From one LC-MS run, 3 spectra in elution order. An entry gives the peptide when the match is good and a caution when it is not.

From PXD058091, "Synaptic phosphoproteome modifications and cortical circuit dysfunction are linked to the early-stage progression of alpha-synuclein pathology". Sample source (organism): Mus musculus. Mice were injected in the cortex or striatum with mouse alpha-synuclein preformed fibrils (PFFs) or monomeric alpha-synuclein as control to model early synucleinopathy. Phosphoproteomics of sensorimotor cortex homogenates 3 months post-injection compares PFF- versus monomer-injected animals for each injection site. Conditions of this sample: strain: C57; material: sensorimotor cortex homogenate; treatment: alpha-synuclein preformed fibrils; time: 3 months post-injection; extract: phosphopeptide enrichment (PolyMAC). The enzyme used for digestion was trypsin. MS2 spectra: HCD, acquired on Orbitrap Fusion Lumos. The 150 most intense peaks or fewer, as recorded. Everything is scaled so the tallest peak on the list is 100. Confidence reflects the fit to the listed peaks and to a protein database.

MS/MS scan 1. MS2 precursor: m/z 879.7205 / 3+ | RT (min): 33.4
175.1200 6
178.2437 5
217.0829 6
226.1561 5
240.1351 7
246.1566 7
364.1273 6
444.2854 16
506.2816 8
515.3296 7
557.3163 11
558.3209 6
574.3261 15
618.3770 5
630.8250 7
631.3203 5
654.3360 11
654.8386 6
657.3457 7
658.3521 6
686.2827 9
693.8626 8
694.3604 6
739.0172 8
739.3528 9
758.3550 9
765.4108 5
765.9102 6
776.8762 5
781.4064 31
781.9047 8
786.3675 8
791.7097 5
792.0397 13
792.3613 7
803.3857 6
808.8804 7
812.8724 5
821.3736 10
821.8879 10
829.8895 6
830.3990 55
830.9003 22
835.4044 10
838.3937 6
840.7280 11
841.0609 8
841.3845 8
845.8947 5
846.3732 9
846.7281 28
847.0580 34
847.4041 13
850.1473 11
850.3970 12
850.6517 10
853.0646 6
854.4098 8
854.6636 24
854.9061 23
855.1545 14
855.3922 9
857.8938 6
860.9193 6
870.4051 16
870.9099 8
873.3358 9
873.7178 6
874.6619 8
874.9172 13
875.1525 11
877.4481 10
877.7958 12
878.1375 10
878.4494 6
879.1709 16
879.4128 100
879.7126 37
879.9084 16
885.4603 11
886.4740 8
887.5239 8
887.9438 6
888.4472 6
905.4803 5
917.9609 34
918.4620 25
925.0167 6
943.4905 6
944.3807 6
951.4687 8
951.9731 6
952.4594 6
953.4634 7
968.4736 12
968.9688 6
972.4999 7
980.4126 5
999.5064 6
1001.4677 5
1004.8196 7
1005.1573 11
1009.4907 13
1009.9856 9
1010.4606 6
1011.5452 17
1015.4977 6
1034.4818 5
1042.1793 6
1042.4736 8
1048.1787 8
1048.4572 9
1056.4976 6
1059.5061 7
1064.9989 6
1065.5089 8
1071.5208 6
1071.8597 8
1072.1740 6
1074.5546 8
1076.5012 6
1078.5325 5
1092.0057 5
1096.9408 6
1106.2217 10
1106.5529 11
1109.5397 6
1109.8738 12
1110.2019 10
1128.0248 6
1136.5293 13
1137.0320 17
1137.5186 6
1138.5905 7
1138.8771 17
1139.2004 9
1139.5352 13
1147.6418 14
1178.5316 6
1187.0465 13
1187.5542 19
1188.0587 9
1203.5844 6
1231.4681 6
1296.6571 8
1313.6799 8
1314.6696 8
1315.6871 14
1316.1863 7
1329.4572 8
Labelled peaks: -
Peptide: none found

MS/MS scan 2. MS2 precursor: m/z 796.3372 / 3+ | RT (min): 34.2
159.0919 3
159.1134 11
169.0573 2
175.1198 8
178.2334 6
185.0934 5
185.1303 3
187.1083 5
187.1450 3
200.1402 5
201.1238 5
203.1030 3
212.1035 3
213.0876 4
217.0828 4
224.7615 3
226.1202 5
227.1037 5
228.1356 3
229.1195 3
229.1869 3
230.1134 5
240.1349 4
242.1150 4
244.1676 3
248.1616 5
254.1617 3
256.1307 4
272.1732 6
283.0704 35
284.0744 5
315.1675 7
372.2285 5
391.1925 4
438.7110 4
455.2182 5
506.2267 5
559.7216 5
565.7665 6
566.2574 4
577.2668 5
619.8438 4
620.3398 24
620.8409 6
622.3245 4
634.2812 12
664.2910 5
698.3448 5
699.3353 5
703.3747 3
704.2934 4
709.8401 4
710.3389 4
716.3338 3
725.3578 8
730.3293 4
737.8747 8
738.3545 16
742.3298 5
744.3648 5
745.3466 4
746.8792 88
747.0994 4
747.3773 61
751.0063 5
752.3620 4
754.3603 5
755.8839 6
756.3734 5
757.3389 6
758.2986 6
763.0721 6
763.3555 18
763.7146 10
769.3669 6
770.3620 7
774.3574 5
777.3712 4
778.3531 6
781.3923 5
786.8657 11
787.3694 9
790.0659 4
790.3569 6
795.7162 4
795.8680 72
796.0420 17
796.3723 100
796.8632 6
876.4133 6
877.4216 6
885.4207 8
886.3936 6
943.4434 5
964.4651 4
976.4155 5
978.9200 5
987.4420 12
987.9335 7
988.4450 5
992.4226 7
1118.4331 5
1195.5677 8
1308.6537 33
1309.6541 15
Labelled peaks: y1 (175.1198) | y3 (391.1925) | y4 (506.2267) | y5 (577.2668) | y6 (634.2812) | b2 (187.1083) | b3 (315.1675) | b7 (769.3669) | y12-H3PO4 (1118.4331) | y12-H3PO4^2 (559.7216) | y21-H3PO4^2 (987.4420) | b6-H2O (622.3245) | b7-NH3 (752.3620) | a2 (159.1134)
Peptide: SVQPEVELSGGSGS[+79.9663]GGDEGADESR as its M+1 isotope
Conf.: 80%

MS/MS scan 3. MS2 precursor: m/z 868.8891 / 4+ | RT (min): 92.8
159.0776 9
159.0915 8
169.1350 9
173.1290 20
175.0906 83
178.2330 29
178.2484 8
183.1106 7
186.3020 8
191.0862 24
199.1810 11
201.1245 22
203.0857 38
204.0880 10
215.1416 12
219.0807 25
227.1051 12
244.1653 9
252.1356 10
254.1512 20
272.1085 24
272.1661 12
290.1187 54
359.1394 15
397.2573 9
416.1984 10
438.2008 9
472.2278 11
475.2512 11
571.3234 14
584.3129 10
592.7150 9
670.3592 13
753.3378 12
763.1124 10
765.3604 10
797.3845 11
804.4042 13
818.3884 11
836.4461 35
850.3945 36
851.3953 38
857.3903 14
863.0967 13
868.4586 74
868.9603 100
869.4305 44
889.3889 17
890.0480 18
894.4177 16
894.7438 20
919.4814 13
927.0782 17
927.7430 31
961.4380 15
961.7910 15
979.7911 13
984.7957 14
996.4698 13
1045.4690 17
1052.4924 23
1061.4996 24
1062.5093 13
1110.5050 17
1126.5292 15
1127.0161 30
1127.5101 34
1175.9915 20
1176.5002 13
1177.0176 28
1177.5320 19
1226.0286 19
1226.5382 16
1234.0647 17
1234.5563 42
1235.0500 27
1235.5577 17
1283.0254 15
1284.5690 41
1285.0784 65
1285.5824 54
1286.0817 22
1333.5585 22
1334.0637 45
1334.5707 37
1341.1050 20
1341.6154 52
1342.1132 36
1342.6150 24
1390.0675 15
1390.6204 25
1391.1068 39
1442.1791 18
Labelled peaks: y5 (753.3378) | y6 (850.3945) | y15^2 (1045.4690) | y18^2 (1226.0286) | y19^2 (1283.0254) | y20^2 (1333.5585) | y20^3 (889.3889) | y21^3 (927.0782) | b2 (203.0857) | b3 (290.1187) | y15-H3PO4^2 (996.4698) | y18-H3PO4^2 (1177.0176) | y19-H3PO4^2 (1234.0647) | y20-H3PO4^2 (1284.5690) | y21-H3PO4^2 (1341.1050) | b3-H2O (272.1085) | b12-H2O (1234.5563) | a2 (175.0906) | imm W (159.0915) | b2 isotope (204.0880) | y6 isotope (851.3953) | y18^2 isotope (1226.5382) | b12-H2O isotope (1235.5577) | y20-H3PO4^2 isotope (1285.0784) | y20-H3PO4^2 2nd isotope (1285.5824) | y20-H3PO4^2 3rd isotope (1286.0817) | y20^2 isotope (1334.0637) | y20^2 2nd isotope (1334.5707) | y21-H3PO4^2 isotope (1341.6154) | y21-H3PO4^2 2nd isotope (1342.1132) | y21-H3PO4^2 3rd isotope (1342.6150)
Peptide: AMSMASILTNTMEELEES[+79.9663]RQKC[+57.0215]PPC[+57.0215]WYK as its M+2 isotope
Conf.: 80%
Close rivals: AMSMASILTNT[+79.9663]MEELEESRQKC[+57.0215]PPC[+57.0215]WYK as its M+2 isotope (10%)
Taxon: Mus musculus